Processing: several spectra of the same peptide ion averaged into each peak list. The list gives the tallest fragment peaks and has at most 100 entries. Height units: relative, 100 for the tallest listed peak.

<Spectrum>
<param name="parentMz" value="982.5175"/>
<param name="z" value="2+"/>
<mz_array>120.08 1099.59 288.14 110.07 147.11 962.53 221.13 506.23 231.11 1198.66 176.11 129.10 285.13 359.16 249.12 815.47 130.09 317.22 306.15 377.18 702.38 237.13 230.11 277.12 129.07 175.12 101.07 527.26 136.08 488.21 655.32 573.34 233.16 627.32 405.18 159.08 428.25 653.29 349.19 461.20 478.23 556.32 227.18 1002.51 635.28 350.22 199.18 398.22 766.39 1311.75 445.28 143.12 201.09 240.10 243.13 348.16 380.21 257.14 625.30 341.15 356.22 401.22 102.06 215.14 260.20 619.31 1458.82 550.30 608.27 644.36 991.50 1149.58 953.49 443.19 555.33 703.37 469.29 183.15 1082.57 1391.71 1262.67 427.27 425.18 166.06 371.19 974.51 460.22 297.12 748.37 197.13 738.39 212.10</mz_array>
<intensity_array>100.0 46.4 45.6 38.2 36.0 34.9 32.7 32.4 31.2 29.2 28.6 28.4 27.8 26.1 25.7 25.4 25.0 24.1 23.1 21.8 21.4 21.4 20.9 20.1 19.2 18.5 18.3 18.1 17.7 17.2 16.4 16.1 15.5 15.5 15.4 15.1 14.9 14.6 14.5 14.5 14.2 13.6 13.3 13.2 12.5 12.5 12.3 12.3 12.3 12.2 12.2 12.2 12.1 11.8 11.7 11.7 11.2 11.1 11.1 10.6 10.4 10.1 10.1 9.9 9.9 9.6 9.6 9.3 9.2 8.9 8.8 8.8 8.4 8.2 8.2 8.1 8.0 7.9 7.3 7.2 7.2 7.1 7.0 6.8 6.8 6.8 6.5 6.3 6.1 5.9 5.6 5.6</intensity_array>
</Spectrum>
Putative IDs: {"FTGAEFIVHFLEQQGIK": 0.99}
Monoisotopic mass: 1963.0203 Da | Intensity explained: 79% | Bonds covered: 15 of 16 | Taxon: Escherichia coli | Order taken from the database: F1-T2
Ion assignments: 101.07 -> immonium Q | 102.06 -> immonium E | 110.07 -> immonium H | 120.08 -> immonium F | 129.07 -> GA internal | 129.10 -> y1-H2O | 130.09 -> y1-NH3 | 147.11 -> y1 | 159.08 -> TG internal | 201.09 -> AE internal | 212.10 -> TGA-H2O internal | 215.14 -> LE-CO internal | 221.13 -> a2 | 230.11 -> TGA internal | 231.11 -> b2-H2O | 237.13 -> VH internal | 243.13 -> LE internal | 249.12 -> b2 | 257.14 -> HF-CO internal | 260.20 -> y2 | 277.12 -> EF internal | 285.13 -> HF internal | 288.14 -> b3-H2O | 306.15 -> b3 | 317.22 -> y3 | 348.16 -> AEF internal | 349.19 -> a4 | 350.22 -> IVH internal | 359.16 -> TGAE internal | 371.19 -> LEQ internal | 377.18 -> b4 | 398.22 -> HFL internal | 405.18 -> GAEF internal | 427.27 -> y4-H2O | 428.25 -> y4-NH3 | 443.19 -> EQQG internal | 445.28 -> y4 | 478.23 -> a5 | 488.21 -> b5-H2O | 506.23 -> b5 | 527.26 -> HFLE internal | 550.30 -> y9^2 | 556.32 -> y5-NH3 | 573.34 -> y5 | 625.30 -> a6 | 635.28 -> b6-H2O | 653.29 -> b6 | 702.38 -> y6 | 738.39 -> a7 | 748.37 -> b7-H2O | 766.39 -> b7 | 815.47 -> y7 | 962.53 -> y8 | 974.51 -> a9 | 1002.51 -> b9 | 1082.57 -> y9-NH3 | 1099.59 -> y9 | 1149.58 -> b10 | 1198.66 -> y10 | 1262.67 -> b11 | 1311.75 -> y11 | 1391.71 -> b12 | 1458.82 -> y12

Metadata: Biological source: Escherichia coli. Peptide fragmentation: HCD.